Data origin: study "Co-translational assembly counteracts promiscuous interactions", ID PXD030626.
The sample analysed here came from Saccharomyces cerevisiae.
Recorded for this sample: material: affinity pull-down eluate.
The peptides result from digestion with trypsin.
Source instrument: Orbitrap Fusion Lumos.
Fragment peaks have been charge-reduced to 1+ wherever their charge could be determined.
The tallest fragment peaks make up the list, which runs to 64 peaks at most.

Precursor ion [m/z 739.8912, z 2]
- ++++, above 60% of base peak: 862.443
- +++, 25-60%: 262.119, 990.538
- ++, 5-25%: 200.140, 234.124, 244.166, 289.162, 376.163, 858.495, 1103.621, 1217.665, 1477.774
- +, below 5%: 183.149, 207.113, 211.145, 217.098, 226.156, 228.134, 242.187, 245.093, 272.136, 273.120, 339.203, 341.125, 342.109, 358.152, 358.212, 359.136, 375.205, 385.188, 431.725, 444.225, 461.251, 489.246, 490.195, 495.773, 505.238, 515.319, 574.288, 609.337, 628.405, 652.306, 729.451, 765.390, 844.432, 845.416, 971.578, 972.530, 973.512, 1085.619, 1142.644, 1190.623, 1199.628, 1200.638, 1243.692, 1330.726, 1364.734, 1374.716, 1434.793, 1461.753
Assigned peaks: 183.149 (PI-CO internal); 200.140 (NI-CO internal); 211.145 (PI internal); 226.156 (KP internal); 228.134 (NI internal); 234.124 (a2); 242.187 (IK internal); 245.093 (b2-NH3); 262.119 (b2); 272.136 (y2-NH3); 289.162 (y2); 358.152 (b3-H2O); 358.212 (PIF internal); 359.136 (b3-NH3); 375.205 (FNI internal); 376.163 (b3); 431.725 (y7^2); 461.251 (a4); 489.246 (b4); 495.773 (y8^2); 505.238 (y4); 574.288 (PIFTD internal); 609.337 (y10^2); 652.306 (y5); 765.390 (y6); 844.432 (y7-H2O); 845.416 (y7-NH3); 862.443 (y7); 972.530 (y8-H2O); 973.512 (y8-NH3); 990.538 (y8); 1085.619 (y9-H2O); 1103.621 (y9); 1190.623 (b10); 1200.638 (y10-NH3); 1217.665 (y10); 1364.734 (y11)
ID: NFNIKPIFTDNR
ID confidence: confident
Modified residues: none | Theoretical neutral mass: 1477.7678 Da | Precursor error: +0.1 ppm | Matched intensity: 80% | Bond coverage: 9 of 11 | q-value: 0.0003